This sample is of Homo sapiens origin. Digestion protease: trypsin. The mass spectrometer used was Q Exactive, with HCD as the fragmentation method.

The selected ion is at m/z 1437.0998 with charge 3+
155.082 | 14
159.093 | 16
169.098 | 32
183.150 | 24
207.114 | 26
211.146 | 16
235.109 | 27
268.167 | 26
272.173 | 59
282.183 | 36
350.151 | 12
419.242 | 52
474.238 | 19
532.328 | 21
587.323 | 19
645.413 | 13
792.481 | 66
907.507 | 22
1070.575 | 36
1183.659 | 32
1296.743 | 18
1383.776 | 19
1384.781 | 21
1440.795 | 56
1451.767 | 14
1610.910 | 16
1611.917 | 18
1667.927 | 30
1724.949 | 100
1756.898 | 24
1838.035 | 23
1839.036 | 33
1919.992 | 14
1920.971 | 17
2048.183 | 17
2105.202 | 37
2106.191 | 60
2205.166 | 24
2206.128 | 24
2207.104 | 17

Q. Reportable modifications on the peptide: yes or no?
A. Negative.

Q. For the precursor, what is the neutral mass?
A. The neutral mass is 4308.278 Da, from (m/z − 1.00728) × 3.

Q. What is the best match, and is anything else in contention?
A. SFAPAILTGNFTNHWVYWVGPIIGGGLGSLLYDFLLFPR
Match confidence: confident, 99%

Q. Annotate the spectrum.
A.
155.08 → internal-GP
159.09 → immonium W
169.10 → internal-AP
183.15 → internal-PI-28
207.11 → a2
211.15 → internal-PI
235.11 → b2
268.17 → internal-GPI
272.17 → y2
282.18 → internal-PAI
350.15 → internal-YW
419.24 → y3
474.24 → b5
532.33 → y4
587.32 → b6
645.41 → y5
792.48 → y6
907.51 → y7
1070.58 → y8
1183.66 → y9
1296.74 → y10
1383.78 → y11
1384.78 → y11+i
1440.80 → y12
1610.91 → y14
1611.92 → y14+i
1667.93 → y15
1724.95 → y16
1756.90 → b16
1838.04 → y17
1839.04 → y17+i
2048.18 → y19
2105.20 → y20
2106.19 → y20+i